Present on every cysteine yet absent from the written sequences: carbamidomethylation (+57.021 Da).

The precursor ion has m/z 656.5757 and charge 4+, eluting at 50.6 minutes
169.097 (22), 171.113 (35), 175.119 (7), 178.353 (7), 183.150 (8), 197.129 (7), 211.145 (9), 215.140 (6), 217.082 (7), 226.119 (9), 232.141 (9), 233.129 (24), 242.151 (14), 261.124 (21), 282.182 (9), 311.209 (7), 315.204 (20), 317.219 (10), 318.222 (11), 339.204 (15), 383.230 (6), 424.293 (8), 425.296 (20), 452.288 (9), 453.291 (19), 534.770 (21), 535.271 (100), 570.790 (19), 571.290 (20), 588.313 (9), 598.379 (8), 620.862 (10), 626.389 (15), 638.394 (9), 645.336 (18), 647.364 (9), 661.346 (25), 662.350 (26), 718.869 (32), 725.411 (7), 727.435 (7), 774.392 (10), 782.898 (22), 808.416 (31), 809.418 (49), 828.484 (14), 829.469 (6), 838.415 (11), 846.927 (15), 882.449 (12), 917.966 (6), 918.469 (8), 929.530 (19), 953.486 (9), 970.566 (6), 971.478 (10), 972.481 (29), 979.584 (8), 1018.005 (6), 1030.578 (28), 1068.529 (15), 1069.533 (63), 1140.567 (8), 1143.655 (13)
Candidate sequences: {"SSVSEVEAAAQQFNGYELDGRPLR": "90%"}
Precursor mass error: +2.4 ppm
Explained intensity: 16%
Cleavages seen: 11 of 23
Measured neutral mass: 2622.274 Da
Specificity: one end was not made by the enzyme
Assigned peaks: 175.119 [y1] | 588.313 [y10++] | 598.379 [y5] | 645.336 [y11++] | 718.869 [y12++] | 774.392 [y13-NH3++] | 782.898 [y13++] | 838.415 [y14-NH3++] | 846.927 [y14++] | 882.449 [y15++] | 917.966 [y16++] | 918.469 [y16++ isotope] | 953.486 [y17++] | 1018.005 [y18++]

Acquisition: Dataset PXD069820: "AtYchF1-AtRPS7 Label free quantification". Species: Arabidopsis thaliana. The sample: material: whole seedlings; time: 11 days old. Proteolytic enzyme: trypsin. Recorded with HCD fragmentation (instrument: Orbitrap Fusion Lumos).